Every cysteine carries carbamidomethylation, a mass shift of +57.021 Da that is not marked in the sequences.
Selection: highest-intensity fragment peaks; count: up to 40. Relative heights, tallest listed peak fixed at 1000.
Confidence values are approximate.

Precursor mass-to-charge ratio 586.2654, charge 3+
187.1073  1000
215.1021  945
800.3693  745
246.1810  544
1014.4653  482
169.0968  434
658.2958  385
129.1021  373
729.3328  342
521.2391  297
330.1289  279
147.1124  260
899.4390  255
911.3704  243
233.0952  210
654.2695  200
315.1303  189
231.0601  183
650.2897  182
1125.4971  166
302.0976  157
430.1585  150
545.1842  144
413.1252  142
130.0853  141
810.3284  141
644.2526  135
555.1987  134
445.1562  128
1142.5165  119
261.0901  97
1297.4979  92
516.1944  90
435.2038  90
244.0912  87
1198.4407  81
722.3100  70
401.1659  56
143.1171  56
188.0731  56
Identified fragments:
147.1124	y1 +K
246.1810	y2 +V
521.2391	y4 +CD
658.2958	y5 +H
729.3328	y6 +A
800.3693	y7 +A
899.4390	y8 +V
1014.4653	y9 +D
1142.5165	y10 +Q
722.3100	y13++ +DDA
215.1021	b2 +VD
129.1021	y1-H2O
130.0853	y1-NH3
1125.4971	y10-NH3
187.1073	a2
231.0601	int. DD
244.0912	int. QD
302.0976	int. DDA
315.1303	int. DAQ
330.1289	int. DVD
401.1659	int. VDDA
413.1252	int. HCD
430.1585	int. DDAQ
445.1562	int. DVDD
Potential peptides:
1) VDVDDAQDVAAHCDVK (confidence 99%)
Precursor error: +0.6 ppm; Matched intensity: 76%; Neutral mass: 1755.774 Da

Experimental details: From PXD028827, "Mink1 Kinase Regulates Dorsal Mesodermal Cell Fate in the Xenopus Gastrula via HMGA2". Source species: Xenopus tropicalis. These spectra were measured on LTQ Orbitrap Elite.